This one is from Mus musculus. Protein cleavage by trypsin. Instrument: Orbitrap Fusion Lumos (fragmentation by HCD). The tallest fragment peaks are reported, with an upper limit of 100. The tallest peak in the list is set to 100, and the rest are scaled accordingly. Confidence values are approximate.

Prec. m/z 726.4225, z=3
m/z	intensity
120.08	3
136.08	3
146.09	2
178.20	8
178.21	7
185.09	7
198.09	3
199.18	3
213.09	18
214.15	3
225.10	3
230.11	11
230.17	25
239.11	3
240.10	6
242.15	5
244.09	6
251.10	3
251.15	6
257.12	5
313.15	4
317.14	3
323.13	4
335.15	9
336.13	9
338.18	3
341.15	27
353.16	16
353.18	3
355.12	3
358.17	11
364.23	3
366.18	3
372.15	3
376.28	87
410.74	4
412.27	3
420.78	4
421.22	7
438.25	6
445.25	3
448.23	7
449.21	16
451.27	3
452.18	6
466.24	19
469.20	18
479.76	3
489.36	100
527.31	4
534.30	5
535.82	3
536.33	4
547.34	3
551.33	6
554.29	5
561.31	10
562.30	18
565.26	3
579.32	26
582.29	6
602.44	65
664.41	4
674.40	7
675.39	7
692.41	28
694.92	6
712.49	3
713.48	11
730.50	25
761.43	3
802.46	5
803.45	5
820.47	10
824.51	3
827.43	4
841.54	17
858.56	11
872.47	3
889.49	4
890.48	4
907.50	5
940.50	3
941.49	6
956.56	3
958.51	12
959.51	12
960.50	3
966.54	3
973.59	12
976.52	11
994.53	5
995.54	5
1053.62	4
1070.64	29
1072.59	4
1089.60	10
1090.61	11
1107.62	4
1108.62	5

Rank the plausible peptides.
QSHLLLQSSLPDQQLLK(+229.16) (very high)

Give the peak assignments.
376.28 (y1), 489.36 (y2), 602.44 (y3), 730.50 (y4), 858.56 (y5), 973.59 (y6), 1070.64 (y7), 535.82 (y7++), 353.16 (b3), 466.24 (b4), 579.32 (b5), 692.41 (b6), 820.47 (b7), 410.74 (b7++), 907.50 (b8), 994.53 (b9), 1107.62 (b10), 712.49 (y4-H2O), 713.48 (y4-NH3), 841.54 (y5-NH3), 956.56 (y6-NH3), 1053.62 (y7-NH3), 527.31 (y7-NH3++), 198.09 (b2-H2O), 335.15 (b3-H2O), 336.13 (b3-NH3), 448.23 (b4-H2O), 449.21 (b4-NH3), 561.31 (b5-H2O), 562.30 (b5-NH3), 674.40 (b6-H2O), 675.39 (b6-NH3), 802.46 (b7-H2O), 803.45 (b7-NH3), 889.49 (b8-H2O), 445.25 (b8-H2O++), 976.52 (b9-H2O), 1089.60 (b10-H2O), 438.25 (a4), 551.33 (a5), 664.41 (a6), 966.54 (a9), 185.09 (internal PD-CO), 213.09 (internal PD), 214.15 (internal LQ-CO), 225.10 (internal SH), 242.15 (internal LQ), 244.09 (internal DQ), 251.15 (internal HL), 257.12 (internal QQ), 338.18 (internal SHL), 341.15 (internal PDQ), 364.23 (internal HLL), 372.15 (internal DQQ), 451.27 (internal SHLL), 469.20 (internal PDQQ), 582.29 (internal PDQQL), 230.17 (tag ion), 536.33 (y7++ isotope), 890.48 (b8-H2O isotope), 995.54 (b9 isotope), 1090.61 (b10-H2O isotope)

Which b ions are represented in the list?
b3, b4, b5, b6, b7, b8, b9 and b10.